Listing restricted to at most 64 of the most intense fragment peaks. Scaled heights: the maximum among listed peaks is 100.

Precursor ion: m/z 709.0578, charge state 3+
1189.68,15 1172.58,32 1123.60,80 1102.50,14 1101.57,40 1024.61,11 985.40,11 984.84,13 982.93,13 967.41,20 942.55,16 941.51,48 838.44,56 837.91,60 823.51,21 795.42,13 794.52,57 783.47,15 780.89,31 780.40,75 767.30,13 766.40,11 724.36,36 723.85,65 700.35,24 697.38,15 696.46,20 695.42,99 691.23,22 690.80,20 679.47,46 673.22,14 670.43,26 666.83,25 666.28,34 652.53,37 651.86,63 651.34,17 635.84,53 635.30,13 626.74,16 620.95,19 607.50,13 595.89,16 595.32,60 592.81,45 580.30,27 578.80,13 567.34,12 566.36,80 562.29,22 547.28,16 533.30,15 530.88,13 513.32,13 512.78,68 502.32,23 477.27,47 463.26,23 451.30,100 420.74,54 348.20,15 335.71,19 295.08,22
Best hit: (tmtpro)-IDHIGIAC(cam)FDLDK(tmtpro)
Reliability: 99%
Could also be: none found
PTMs: a TMTpro tag on the N-terminus, carbamidomethylation on C8 and a TMTpro tag on K13
Molecular formula: C83[13C]14H155N19[15N]4O27S
Precursor mass error: -0.9 ppm
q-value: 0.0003
Order not shown by the fragments: I1-D2
Peaks accounted for:
- 335.71: b3++
- 420.74: b5++
- 451.30: y1
- 477.27: b6++
- 512.78: b7++
- 533.30: b2
- 566.36: y2
- 567.34: y2 isotope
- 592.81: b8++
- 666.28: b9++
- 670.43: b3
- 679.47: y3
- 723.85: b10++
- 780.40: b11++
- 783.47: b4
- 794.52: y4
- 795.42: y4 isotope
- 837.91: b12++
- 941.51: y5
- 942.55: y5 isotope
- 1024.61: b7
- 1101.57: y6
- 1102.50: y6 isotope
- 1172.58: y7

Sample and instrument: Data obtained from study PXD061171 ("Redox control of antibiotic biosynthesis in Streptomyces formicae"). organism=Streptomyces formicae. Experimental condition: material: whole-cell biomass; medium: SFM agar; time: 5 days growth. Digestion of the proteins employed trypsin. These are CID spectra acquired on Orbitrap Eclipse. The fragment scans are low resolution (about ±0.5 m/z).